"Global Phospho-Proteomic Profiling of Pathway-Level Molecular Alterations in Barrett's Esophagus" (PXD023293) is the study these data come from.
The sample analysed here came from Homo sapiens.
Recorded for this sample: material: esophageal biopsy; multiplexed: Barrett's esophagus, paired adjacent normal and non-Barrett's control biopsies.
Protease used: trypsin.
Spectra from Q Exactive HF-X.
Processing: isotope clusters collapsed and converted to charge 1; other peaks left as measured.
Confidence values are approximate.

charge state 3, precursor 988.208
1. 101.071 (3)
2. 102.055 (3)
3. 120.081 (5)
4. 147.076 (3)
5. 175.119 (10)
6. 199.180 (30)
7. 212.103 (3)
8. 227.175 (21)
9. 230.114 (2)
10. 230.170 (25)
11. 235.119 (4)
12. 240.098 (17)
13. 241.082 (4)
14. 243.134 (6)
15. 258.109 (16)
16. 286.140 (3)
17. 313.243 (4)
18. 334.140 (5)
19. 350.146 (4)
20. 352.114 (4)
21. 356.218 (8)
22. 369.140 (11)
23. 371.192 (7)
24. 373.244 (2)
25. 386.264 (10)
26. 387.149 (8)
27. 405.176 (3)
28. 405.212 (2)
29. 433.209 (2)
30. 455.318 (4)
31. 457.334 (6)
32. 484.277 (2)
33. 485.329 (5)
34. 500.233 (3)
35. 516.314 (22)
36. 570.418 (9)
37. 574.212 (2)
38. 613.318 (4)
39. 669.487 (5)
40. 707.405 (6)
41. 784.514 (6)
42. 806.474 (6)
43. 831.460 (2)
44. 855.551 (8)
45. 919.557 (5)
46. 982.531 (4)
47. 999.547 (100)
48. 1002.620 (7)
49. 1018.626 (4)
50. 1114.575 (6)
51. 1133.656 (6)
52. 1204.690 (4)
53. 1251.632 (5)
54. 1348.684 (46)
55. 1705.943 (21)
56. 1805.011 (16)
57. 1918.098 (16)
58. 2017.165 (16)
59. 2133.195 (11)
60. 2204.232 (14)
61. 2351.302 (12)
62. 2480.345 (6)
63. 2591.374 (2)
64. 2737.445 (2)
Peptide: LLEQEFADVIVK[+229.1629]PHDPATVDEVLR
Conf.: very strong, 99%
Calculated monoisotopic mass: 2961.6014 Da | Intensity explained: 79% | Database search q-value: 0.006 | Protein's organism: Homo sapiens | Observed mass: 2961.602 Da | Order taken from the database: F6-D8, P16-A17, T18-D20, E21-L23
Fragment assignments: y9 = 999.547, y12 = 1348.684, a2 = 199.180, intact tag = 230.170, y4 = 516.314, b2 = 227.175, y13 = 1705.943, EQ-H2O internal = 240.098, EQ internal = 258.109, y15 = 1918.098, y14 = 1805.011, y16 = 2017.165, EQE-H2O internal = 369.140, y1 = 175.119, IVK[+229.1629] internal = 570.418, EQE internal = 387.149, b3 = 356.218, LEQ internal = 371.192, K[+229.1629]PHD internal = 707.405, VK[+229.1629] internal = 457.334, y10 = 1114.575, LE internal = 243.134, VIVK[+229.1629] internal = 669.487, imm F = 120.081, y11 = 1251.632, FAD internal = 334.140, K[+229.1629]P internal = 455.318, b5 = 613.318, PH internal = 235.119, PHD internal = 350.146, b15(2+) = 982.531, LEQE internal = 500.233, imm Q = 101.071, QEF internal = 405.176, ADV internal = 286.140, imm E = 102.055, EQ-CO internal = 230.114, y7 = 831.460, FADV internal = 433.209, b4 = 484.277